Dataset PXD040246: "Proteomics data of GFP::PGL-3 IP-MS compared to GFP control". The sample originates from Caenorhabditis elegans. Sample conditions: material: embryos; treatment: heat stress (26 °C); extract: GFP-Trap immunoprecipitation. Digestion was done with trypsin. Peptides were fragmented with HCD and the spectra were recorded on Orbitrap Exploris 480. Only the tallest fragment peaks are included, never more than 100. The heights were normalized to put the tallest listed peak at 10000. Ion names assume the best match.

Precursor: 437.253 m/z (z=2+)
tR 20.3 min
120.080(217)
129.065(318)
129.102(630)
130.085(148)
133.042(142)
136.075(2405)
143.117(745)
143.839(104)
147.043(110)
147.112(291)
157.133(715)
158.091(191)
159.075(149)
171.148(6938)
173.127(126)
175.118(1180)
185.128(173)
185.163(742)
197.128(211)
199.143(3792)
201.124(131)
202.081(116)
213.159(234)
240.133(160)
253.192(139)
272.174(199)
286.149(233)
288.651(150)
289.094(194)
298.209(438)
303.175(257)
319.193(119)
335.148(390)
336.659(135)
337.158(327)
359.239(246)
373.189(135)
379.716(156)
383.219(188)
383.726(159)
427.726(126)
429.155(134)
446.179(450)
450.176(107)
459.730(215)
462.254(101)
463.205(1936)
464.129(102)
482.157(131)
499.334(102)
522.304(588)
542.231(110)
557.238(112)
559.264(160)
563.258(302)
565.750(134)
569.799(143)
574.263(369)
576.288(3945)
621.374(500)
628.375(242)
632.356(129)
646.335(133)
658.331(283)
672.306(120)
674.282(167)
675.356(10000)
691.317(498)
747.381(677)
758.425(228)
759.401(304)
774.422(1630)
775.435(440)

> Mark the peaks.
175.118 -> y1 | 303.175 -> y2 | 463.205 -> y3 | 576.288 -> y4 | 288.651 -> y4(2+) | 675.356 -> y5 | 774.422 -> y6 | 199.143 -> b2 | 298.209 -> b3 | 158.091 -> y1-17 | 286.149 -> y2-17 | 446.179 -> y3-17 | 559.264 -> y4-17 | 658.331 -> y5-17 | 171.148 -> a2 | 185.163 -> VL-28 internal | 213.159 -> VL internal | 289.094 -> C[Carbamidomethyl]Q internal | 373.189 -> VLC[Carbamidomethyl] internal | 133.042 -> imm. C(cam)

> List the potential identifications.
VVVLC[Carbamidomethyl]QR
Conf.: secure, 99%

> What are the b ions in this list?
b2 and b3.

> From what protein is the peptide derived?
Kinetochore-associated protein rod-1 (rod-1, Q20849), residues 1906 to 1912.

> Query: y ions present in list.
y1, y2, y3, y4, y5 and y6.

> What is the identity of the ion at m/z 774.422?
The ion observed at m/z 774.422 is y6. It represents the last 6 residues (VVLCQR), charge 1+.